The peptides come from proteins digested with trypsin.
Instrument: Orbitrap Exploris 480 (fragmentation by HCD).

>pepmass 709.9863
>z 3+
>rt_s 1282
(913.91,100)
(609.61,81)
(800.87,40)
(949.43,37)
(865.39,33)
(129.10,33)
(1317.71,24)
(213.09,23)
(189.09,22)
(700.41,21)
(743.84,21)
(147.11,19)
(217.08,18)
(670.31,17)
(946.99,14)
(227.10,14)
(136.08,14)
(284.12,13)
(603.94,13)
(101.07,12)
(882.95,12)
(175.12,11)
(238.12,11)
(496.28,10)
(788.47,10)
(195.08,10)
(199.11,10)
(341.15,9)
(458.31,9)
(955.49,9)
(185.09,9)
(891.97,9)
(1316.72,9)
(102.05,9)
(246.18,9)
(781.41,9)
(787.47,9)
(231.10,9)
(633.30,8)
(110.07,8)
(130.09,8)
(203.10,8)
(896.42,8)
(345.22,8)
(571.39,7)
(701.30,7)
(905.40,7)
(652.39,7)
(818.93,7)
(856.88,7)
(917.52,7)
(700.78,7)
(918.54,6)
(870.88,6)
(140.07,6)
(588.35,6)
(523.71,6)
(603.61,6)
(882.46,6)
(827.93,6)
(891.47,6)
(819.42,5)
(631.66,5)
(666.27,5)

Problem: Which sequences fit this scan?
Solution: ETAPENFGRDDDEGVSYVK
Match probability: 99%

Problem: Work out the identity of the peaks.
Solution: 102.05 = a1, 129.10 = y1-18, 130.09 = y1-17, 136.08 = Imm-Y, 147.11 = y1, 199.11 = int. PE-28, 203.10 = a2, 213.09 = b2-18, 227.10 = int. PE, 231.10 = b2, 246.18 = y2, 284.12 = b3-18, 341.15 = int. PEN, 496.28 = y4, 609.61 = y16^3, 670.31 = y12^2, 743.84 = y13^2, 781.41 = y7, 800.87 = y14^2, 856.88 = y15-17^2, 865.39 = y15^2, 905.40 = y16-17^2, 913.91 = y16^2, 949.43 = y17^2
Probably co-isolated: SEQQQAHPTTTESELIAVR (3+), giving 175.12 = y1, 217.08 = b2, 345.22 = y3, 458.31 = y4, 571.39 = y5, 787.47 = y7